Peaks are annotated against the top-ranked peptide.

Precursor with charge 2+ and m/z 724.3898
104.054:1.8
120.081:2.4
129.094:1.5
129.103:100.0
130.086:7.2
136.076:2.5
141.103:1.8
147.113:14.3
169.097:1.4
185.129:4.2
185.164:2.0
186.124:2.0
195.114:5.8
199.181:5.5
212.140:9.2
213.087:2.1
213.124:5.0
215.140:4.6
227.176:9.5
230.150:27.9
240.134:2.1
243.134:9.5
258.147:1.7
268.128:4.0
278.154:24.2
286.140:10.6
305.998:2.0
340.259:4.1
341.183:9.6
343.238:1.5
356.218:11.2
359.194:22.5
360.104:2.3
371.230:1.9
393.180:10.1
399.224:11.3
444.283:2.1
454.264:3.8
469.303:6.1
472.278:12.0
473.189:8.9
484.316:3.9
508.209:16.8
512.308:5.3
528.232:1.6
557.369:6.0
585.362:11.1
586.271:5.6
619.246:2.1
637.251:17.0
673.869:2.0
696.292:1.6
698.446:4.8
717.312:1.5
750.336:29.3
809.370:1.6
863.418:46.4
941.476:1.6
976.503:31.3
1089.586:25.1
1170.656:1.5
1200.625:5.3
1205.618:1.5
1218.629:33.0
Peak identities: y1 (147.113), y2 (278.154), y3 (393.180), y4 (508.209), y5 (637.251), y6 (750.336), y7 (863.418), y8 (976.503), y9 (1089.586), y10 (1218.629), y11 2+ (673.869), b2 (230.150), b3 (359.194), b4 (472.278), b5 (585.362), b6 (698.446), y1-H2O (129.103), y1-NH3 (130.086), y5-H2O (619.246), y10-H2O (1200.625), b2-H2O (212.140), b2-NH3 (213.124), b3-H2O (341.183), b4-H2O (454.264), a4 (444.283), a5 (557.369), internal LI-CO (199.181), internal EL-CO (215.140), internal LI (227.176), internal KE-H2O (240.134), internal EL (243.134), internal KE (258.147), internal LII (340.259), internal ELI (356.218), internal EDD (360.104), internal KEL (371.230), internal ELII (469.303), internal LEDD (473.189), internal KELI (484.316), immonium M (104.054)
Proposed peptide: TKELIILEDDMK (99%)
Formula: C63H110N14O22S | Calculated mass: 1446.7640 Da | Precursor mass error: +0.7 ppm | Explained intensity: 88% | Bond coverage: 11 of 11 | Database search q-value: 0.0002 | Observed mass: 1446.765 Da | Residues whose order the peaks leave open: none

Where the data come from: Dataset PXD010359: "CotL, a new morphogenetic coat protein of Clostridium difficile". The specimen is from Clostridioides difficile 630. The sample: strain: 630; material: spores; extract: total spore proteins, urea 8 M. The peptides come from proteins digested with trypsin. Measured on Q Exactive HF (HCD).